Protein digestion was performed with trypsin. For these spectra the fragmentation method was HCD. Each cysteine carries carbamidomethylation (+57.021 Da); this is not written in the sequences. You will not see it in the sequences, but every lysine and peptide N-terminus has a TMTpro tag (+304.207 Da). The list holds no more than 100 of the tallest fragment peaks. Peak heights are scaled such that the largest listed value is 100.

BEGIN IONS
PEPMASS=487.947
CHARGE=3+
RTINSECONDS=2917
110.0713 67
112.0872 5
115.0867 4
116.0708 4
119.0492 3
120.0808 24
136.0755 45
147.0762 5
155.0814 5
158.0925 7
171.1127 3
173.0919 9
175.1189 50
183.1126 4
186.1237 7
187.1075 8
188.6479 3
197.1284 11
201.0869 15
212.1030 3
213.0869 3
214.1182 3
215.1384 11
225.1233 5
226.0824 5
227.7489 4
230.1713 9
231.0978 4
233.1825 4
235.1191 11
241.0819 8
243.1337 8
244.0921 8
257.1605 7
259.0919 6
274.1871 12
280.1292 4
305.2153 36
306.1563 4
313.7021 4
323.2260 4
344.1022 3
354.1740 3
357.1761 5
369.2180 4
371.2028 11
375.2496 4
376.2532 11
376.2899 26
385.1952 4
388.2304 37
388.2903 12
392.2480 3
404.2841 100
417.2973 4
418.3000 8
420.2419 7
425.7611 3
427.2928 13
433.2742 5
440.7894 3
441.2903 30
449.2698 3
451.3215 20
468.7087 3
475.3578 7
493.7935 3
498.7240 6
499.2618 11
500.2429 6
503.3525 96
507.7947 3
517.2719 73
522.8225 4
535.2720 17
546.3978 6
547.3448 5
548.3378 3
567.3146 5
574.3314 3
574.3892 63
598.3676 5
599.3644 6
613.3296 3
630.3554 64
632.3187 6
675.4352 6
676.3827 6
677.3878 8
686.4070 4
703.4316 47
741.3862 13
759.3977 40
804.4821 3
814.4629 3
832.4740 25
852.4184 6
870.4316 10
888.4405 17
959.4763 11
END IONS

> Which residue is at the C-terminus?
Arginine [R].

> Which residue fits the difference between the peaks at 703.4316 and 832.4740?
A difference of 129.0424 is observed; it matches glutamate (E), residue mass 129.0426.

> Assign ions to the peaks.
y1 +R (175.1189); y2 +V (274.1871); y3 +N (388.2304); y4 +E (517.2719); y5 +L (630.3554); y6 +E (759.3977); y7 +E (888.4405); y8 +A (959.4763); b1 +V (404.2841); b2 +V (503.3525); b3 +A (574.3892); b4 +E (703.4316); b5 +E (832.4740); y1-NH3 (158.0925); y2-NH3 (257.1605); y3-NH3 (371.2028); y4-H2O (499.2618); y4-NH3 (500.2429); y5-NH3 (613.3296); y6-H2O (741.3862); y7-H2O (870.4316); b5-H2O (814.4629); a1 (376.2899); a2 (475.3578); a3 (546.3978); a4 (675.4352); a5 (804.4821); internal VA (171.1127); internal AE-CO (173.0919); internal NV-CO (186.1237); internal AE (201.0869); internal NV (214.1182); internal EL-CO (215.1384); internal EL-H2O (225.1233); internal EN-H2O (226.0824); internal EE-CO (231.0978); internal EE-H2O (241.0819); internal EL (243.1337); internal EN (244.0921); internal EE (259.0919); internal LEN (357.1761); Imm-R-NH3 (112.0872); tag ion (305.2153)

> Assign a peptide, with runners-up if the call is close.
VVAEELENVR (high, 99%)

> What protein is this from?
F-box only protein 22 (FBXO22, Q8NEZ5), residues 87 to 96.